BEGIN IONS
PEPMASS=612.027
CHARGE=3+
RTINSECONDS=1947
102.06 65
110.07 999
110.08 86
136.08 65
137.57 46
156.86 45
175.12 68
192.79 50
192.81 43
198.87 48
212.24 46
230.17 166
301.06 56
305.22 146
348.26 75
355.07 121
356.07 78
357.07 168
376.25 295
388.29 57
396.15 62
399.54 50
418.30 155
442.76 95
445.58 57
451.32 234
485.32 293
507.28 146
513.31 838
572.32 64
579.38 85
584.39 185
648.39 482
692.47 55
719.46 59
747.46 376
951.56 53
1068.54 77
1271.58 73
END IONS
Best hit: (tmtpro)-LTEVHEELQK(tmtpro)
ID confidence: 99%
Modifications: a TMTpro tag on the N-terminus and a TMTpro tag on K10
Chemical formula: C69[13C]14H138N16[15N]4O25
Bond coverage: 8 of 9
Taxon: Mus musculus
Order taken from the database: T2-E3
Identified fragments: y(1) = 451.32, y(2) = 579.38, y(3) = 692.47, b(1) = 418.30, b(3) = 648.39, b(4) = 747.46, b(5)^2 = 442.76, b(6)^2 = 507.28, a(4) = 719.46, internal-HEE = 396.15, Imm-E = 102.06, Imm-H = 110.07, whole tag = 305.22

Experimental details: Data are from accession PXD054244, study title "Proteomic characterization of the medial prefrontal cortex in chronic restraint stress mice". In terms of species, the sample is from Mus musculus. Sample conditions: material: medial prefrontal cortex. enzyme=trypsin. Spectra were acquired on Orbitrap Fusion Lumos.